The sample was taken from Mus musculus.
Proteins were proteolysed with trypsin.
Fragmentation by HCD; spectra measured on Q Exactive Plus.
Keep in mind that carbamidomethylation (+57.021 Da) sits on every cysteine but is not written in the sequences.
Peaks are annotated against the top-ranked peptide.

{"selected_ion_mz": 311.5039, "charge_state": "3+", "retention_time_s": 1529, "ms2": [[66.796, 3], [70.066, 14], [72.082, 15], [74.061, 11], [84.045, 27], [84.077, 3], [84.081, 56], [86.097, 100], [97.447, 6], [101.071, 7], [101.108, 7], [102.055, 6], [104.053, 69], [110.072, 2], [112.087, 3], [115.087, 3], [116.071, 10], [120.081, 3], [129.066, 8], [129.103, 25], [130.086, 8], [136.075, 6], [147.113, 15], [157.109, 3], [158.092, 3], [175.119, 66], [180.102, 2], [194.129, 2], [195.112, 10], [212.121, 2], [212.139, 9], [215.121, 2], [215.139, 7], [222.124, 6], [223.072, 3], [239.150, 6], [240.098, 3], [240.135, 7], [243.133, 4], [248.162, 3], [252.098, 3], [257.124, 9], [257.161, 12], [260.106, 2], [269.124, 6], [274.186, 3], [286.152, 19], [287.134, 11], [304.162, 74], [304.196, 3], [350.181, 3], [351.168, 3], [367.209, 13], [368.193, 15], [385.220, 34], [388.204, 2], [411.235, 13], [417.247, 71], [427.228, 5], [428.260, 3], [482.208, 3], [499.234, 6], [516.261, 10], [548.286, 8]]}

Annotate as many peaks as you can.
Imm-E-H2O: 84.045
Imm-K-NH3: 84.081
Imm-L/I: 86.097
Imm-Q: 101.071
a1: 101.108
Imm-E: 102.055
Imm-M: 104.053
Imm-R-NH3: 112.087
b2-H2O²⁺: 120.081
y1-H2O: 157.109
y1-NH3: 158.092
y1: 175.119
int(LE-CO): 215.139
b2-H2O: 239.150
b2-NH3: 240.135
int(LE): 243.133
int(QQ): 257.124
b2: 257.161
int(QM): 260.106
y2-H2O: 286.152
y2-NH3: 287.134
y2: 304.162
b3-H2O: 367.209
b3-NH3: 368.193
b3: 385.220
y3: 417.247
b4-NH3: 499.234
b4: 516.261
y4: 548.286

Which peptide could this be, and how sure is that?
KQQMLER (very strong)

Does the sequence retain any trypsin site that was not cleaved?
1 missed, following K1.

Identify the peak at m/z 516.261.
The annotation at m/z 516.261 is b4, which stands for the first 4 residues (KQQM), charge 1+.